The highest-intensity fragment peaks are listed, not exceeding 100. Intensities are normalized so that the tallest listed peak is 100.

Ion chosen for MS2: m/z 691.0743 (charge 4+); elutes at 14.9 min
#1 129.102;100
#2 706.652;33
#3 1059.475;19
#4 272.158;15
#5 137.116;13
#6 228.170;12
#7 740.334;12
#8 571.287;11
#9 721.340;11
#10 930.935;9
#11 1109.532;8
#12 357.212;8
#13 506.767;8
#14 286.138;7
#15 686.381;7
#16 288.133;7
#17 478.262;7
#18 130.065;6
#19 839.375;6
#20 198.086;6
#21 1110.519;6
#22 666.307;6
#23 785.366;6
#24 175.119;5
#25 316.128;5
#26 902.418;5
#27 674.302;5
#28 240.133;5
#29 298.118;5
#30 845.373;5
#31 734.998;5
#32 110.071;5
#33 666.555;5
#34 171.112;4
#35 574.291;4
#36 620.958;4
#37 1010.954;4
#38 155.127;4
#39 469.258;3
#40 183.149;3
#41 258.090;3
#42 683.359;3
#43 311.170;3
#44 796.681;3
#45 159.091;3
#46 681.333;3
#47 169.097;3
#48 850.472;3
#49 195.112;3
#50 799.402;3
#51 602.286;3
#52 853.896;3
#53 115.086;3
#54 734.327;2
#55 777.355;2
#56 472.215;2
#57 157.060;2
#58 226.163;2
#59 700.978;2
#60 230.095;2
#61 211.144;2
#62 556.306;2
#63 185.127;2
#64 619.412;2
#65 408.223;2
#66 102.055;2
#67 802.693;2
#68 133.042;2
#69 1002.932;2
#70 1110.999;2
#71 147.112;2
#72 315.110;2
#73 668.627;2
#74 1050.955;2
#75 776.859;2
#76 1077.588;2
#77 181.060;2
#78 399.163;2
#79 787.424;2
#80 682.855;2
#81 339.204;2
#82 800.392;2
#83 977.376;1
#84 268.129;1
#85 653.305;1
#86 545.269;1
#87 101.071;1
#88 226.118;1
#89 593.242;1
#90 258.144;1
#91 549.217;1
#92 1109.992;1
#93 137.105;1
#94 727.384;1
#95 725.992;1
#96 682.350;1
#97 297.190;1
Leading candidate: VKEWTPC[+57.0215]GPHQGQDEGRGPAPGSGTR
How sure: 99%
Explained intensity: 40%
Bond coverage: 16 of 25
Stretches of unproven order: G12-D14, G16-R17, G18-A20, P21-T25
Fragment ions:
175.119 y1
574.291 y6
799.402 y9
506.767 y11²⁺
571.287 y12²⁺
721.340 y15²⁺
785.366 y16²⁺
853.896 y17²⁺
902.418 y18²⁺
930.935 y19²⁺
620.958 y19³⁺
1010.954 y20²⁺
674.302 y20³⁺
1059.475 y21²⁺
706.652 y21³⁺
1109.992 y22²⁺
740.334 y22³⁺
845.373 y24³⁺
666.307 y25⁴⁺
228.170 b2
357.212 b3
776.859 y16-NH3²⁺
1050.955 y21-NH3²⁺
211.144 b2-NH3
339.204 b3-H2O
226.118 int(GPA)
315.110 int(PC[+57.0215]G)
545.269 int(KEWT)
101.071 imm Q
102.055 imm E
110.071 imm H
133.042 imm C(cam)
159.091 imm W
666.555 y25⁴⁺+i
777.355 y16-NH3²⁺+i

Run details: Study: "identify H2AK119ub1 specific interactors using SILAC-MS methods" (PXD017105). Sample species: Homo sapiens. Conditions of this sample: strain: HEK293T; material: nuclear extract pull-down; extract: mononucleosome pull-down, in-gel digest; bait: H2AK119ub1 mononucleosome and unmodified H2A mononucleosome mixed. The digest was prepared with trypsin. Fragmentation: HCD; instrument: Q Exactive.